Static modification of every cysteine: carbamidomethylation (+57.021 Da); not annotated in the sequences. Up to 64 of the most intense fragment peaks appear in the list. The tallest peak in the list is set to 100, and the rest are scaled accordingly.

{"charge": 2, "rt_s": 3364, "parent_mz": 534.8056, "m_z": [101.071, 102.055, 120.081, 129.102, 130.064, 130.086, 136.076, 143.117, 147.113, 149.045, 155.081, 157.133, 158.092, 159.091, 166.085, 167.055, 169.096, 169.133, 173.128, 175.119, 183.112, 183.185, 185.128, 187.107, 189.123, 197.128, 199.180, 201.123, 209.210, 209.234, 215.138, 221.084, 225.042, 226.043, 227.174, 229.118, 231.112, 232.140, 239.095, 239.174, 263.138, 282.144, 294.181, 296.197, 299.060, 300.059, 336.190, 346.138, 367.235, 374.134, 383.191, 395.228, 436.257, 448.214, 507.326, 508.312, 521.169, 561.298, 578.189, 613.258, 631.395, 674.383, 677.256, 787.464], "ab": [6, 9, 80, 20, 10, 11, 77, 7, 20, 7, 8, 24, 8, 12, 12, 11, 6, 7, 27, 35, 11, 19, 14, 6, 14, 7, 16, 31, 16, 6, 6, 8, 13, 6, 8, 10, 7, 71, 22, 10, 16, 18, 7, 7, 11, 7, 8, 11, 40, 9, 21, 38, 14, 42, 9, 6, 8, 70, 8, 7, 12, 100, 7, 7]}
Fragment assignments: 175.119: y1 +R, 232.140: y2 +G, 448.214: y4 +TD, 561.298: y5 +L, 674.383: y6 +L, 787.464: y7 +I, 282.144: b3 +(-17.03)-QVA, 395.228: b4 +I, 508.312: b5 +L, 158.092: y1-17, 183.112: a2, 367.235: a4, 101.071: immonium Q
Leading candidate: (-17.03)-QVAILLTDGR (very strong)
PTMs: cyclisation to pyroglutamate on the N-terminus
Theoretical neutral mass: 1067.5975 Da
Precursor error: -0.8 ppm
Intensity explained: 38%
Bond coverage: 6 of 9
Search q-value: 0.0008
From protein: Collagen alpha-1(XXII) chain (COL22A1, Q8NFW1)
Order not shown by the fragments: Q1-A3, T7-D8

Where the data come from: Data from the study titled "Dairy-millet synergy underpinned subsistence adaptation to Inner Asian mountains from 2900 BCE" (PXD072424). Organism(s): Homo sapiens. Sample details: material: dental calculus; extract: EDTA demineralization, FASP tryptic digest. Proteolysis: trypsin. Mass spectrometer: Q Exactive HF.